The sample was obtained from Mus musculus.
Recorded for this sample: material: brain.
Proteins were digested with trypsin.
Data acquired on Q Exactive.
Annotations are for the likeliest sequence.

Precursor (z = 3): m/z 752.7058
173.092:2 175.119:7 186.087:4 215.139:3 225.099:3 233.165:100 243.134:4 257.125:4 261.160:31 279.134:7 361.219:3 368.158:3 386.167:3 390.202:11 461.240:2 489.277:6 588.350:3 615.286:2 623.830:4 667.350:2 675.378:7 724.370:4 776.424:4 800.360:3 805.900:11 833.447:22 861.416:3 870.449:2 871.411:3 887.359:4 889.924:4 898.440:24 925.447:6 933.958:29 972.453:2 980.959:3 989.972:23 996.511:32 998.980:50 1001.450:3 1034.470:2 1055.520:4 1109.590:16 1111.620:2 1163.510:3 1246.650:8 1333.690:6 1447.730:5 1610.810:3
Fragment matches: 175.119 y1 +R, 361.219 y3 +SV, 489.277 y4 +Q, 588.350 y5 +V, 675.378 y6 +S, 776.424 y7 +T, 833.447 y8 +G, 996.511 y9 +Y, 1109.590 y10 +L, 1246.650 y11 +H, 623.830 y11++, 1333.690 y12 +S, 667.350 y12++, 1447.730 y13 +N, 724.370 y13++, 805.900 y14++ +Y, 898.440 y16++ +GQ, 933.958 y17++ +A, 261.160 b2 +FI, 390.202 b3 +E, 461.240 b4 +A, 861.416 y15-NH3++, 889.924 y16-NH3++, 925.447 y17-NH3++, 989.972 y18-NH3++, 233.165 a2, 186.087 GQ internal, 215.139 IE-CO internal, 225.099 SH internal, 243.134 IE internal, 257.125 AGQ internal, 386.167 EAGQ internal
Plausible peptides:
- FIEAGQYNSHLYGTSVQSVR: 99%
Calculated monoisotopic mass: 2255.0971 Da
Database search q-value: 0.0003
Protein's organism: Mus musculus
Precursor neutral mass: 2255.096 Da
Order taken from the database: F1-I2, G5-Q6, S18-V19